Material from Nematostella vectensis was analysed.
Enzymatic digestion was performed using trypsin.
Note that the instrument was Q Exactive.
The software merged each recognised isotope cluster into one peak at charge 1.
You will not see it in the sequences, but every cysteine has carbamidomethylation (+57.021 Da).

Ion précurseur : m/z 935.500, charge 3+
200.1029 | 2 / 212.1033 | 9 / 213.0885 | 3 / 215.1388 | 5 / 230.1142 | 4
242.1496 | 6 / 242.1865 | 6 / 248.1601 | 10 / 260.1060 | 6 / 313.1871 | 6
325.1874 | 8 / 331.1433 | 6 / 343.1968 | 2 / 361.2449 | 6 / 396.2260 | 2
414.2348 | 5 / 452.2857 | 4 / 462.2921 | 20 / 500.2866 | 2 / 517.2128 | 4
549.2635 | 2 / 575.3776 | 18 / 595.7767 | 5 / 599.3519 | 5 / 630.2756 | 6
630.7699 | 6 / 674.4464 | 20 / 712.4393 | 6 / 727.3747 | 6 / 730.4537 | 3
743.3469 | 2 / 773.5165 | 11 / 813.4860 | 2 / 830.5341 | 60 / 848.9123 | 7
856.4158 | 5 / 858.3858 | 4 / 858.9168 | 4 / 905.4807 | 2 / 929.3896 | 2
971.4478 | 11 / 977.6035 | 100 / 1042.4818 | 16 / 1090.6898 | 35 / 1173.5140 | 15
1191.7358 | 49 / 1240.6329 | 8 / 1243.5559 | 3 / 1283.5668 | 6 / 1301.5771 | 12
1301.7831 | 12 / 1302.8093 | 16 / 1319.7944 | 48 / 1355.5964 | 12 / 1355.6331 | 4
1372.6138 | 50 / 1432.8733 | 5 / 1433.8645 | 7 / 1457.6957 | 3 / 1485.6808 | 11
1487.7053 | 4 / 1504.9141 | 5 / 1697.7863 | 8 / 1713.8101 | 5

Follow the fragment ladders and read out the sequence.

Given a precursor m/z of 935.500 and a charge of 3+, the neutral mass equals 2803.478 Da.

y fragments, read from the C-terminus, starting with one water and one proton (19.018):
y2 248.1601: +229.1423 = a gap that may be K + T (this step gives no order)
y3 361.2449: +113.0848 = L/I
y4 462.2921: +101.0472 = T
y5 575.3776: +113.0855 = L/I
y6 674.4464: +99.0688 = V
y7 773.5165: +99.0701 = V
y8 830.5341: +57.0176 = G
y9 977.6035: +147.0694 = F
y10 1090.6898: +113.0863 = L/I
y11 1191.7358: +101.0460 = T
y12 1319.7944: +128.0586 = Q
y13 1432.8733: +113.0789 = L/I
Last y ion to MH+: 1371.61 = residues left unassigned

b series (read from the N-terminus; start 1.007, a proton):
b2 242.1865: +241.1792 = a gap that may be K + L/I (this step gives no order)
b4 414.2348: +172.0483 = a gap that may be D + G (this step gives no order)
b? 727.3747: +313.1399 = residues left unassigned
b? 856.4158: +129.0411 = E
b? 971.4478: +115.0320 = D
b? 1042.4818: +71.0340 = A
b? 1173.5140: +131.0322 = M
b? 1301.5771: +128.0631 = Q
b? 1372.6138: +71.0367 = A

The steps fix {241.1792}{172.0483}{313.1399}EDAMQALQTLFGVVLTL{229.1423}, where a mass stands for residues that they leave open. Read L as L or I.

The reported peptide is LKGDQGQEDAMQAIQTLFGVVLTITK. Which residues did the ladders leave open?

LK accounts for the 241.1792 gap (calc. 241.179).
GD accounts for the 172.0483 gap (calc. 172.048).
QGQ accounts for the 313.1399 gap (calc. 313.139).
TK accounts for the 229.1423 gap (calc. 229.143).
The whole peptide comes to 2803.479 Da, against 2803.478 measured.

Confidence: confident, 99%
Ion assignments: 248.1601 y2, 361.2449 y3, 462.2921 y4, 575.3776 y5, 674.4464 y6, 773.5165 y7, 830.5341 y8, 977.6035 y9, 1090.6898 y10, 1191.7358 y11, 1319.7944 y12, 1432.8733 y13, 242.1865 b2, 414.2348 b4, 727.3747 b7, 856.4158 b8, 971.4478 b9, 1042.4818 b10, 1173.5140 b11, 1301.5771 b12, 1372.6138 b13, 743.3469 b14(2+), 1301.7831 y12-H2O, 396.2260 b4-H2O, 1283.5668 b12-H2O, 1355.5964 b13-NH3, 1697.7863 b16-NH3, 848.9123 b16-H2O(2+), 200.1029 int(QA), 212.1033 int(QT-H2O), 215.1388 int(TL), 230.1142 int(QT), 242.1496 int(IQ), 260.1060 int(MQ), 313.1871 int(QAI), 325.1874 int(IQT-H2O), 331.1433 int(AMQ), 343.1968 int(IQT), 1433.8645 y13 isotope